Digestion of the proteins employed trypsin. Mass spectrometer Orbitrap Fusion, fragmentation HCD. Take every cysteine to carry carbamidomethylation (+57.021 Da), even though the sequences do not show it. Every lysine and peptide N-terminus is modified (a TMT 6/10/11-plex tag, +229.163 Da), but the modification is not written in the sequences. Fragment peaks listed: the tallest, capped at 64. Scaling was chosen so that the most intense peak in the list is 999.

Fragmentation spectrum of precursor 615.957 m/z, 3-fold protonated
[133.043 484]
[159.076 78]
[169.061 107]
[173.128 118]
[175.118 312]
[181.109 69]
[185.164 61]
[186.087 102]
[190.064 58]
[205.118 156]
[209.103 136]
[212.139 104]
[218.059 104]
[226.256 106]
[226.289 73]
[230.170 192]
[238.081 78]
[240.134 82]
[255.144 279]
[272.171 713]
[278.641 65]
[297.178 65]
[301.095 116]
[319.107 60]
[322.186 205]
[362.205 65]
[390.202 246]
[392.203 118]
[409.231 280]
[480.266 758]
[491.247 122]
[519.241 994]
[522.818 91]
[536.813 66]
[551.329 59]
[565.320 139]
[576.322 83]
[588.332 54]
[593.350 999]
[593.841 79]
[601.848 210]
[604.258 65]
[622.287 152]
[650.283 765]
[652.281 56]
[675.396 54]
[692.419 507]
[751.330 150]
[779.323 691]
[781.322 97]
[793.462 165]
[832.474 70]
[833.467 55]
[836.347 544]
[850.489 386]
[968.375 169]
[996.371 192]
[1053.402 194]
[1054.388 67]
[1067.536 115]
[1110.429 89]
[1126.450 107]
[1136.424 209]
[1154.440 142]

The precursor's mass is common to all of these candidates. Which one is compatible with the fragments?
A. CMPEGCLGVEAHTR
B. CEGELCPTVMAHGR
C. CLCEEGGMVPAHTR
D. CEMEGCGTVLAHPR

Answer: D, CEMEGCGTVLAHPR.

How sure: very strong
Fragment annotation: y5+ = 593.350, b2+ = 519.241, b3+ = 650.283, y4+ = 480.266, y2+ = 272.171, b4+ = 779.323, b5+ = 836.347, y6+ = 692.419, imm C(cam) = 133.043, y8+ = 850.489, y1+ = 175.118, y3+ = 409.231, y2-NH3+ = 255.144, b1+ = 390.202, b8-H2O+ = 1136.424, internal-LAH = 322.186, b7+ = 1053.402, b6+ = 996.371, intact tag = 230.170, a6+ = 968.375, y7+ = 793.462, y3++ = 205.118, a3+ = 622.287, a4+ = 751.330, b8+ = 1154.440, internal-AH = 209.103, a2+ = 491.247, y3-NH3+ = 392.203, internal-CGT-H2O = 301.095, y10+ = 1067.536, a8+ = 1126.450, internal-GC = 218.059, y5-NH3+ = 576.322, internal-GT = 159.076, y8-H2O+ = 832.474, internal-AH-CO = 181.109, y5++ = 297.178, a1+ = 362.205, internal-CGT = 319.107, internal-GC-CO = 190.064, y8-NH3+ = 833.467, y6-NH3+ = 675.396